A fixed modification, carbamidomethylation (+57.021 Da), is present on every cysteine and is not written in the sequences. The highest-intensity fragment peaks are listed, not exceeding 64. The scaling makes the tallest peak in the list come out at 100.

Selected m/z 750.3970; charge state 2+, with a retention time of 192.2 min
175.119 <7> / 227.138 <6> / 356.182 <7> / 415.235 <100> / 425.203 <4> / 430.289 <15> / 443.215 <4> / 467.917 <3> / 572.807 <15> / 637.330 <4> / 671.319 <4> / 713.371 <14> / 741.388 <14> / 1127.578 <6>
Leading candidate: [Formyl]-VVESLDVGQDRVR (confidence 90%)
Modified residues: formylation on the N-terminus
Formula: C62H106N20O23
Calculated mass: 1498.7740 Da
Mass error: +3.6 ppm
Source protein: Collagen alpha-3(VI) chain (COL6A3, P12111)
Species: Homo sapiens
Observed mass: 1498.779 Da
Order not fixed by the main ion series: V1-V2, L5-D6, V7-D10, R11-V12
Interpreted peaks: 175.119 -> y1; 430.289 -> y3; 415.235 -> y7²⁺; 572.807 -> y10²⁺; 637.330 -> y11²⁺; 227.138 -> b2; 356.182 -> b3; 443.215 -> b4; 671.319 -> b6; 713.371 -> y6-NH3; 1127.578 -> y10-NH3; 425.203 -> b4-H2O; 741.388 -> precursor-H2O²⁺

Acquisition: In terms of species, the sample is from Homo sapiens. Conditions of this sample: strain: adipose tissue-derived mesenchymal stem cells (passage 4); material: small extracellular vesicles from culture supernatant; treatment: none (control); medium: serum-free advanced DMEM with GlutaMAX; time: 48 h conditioning; extract: ultracentrifugation-enriched small extracellular vesicles, tryptic digest. The digestion used trypsin. The measurements were made on Q Exactive HF.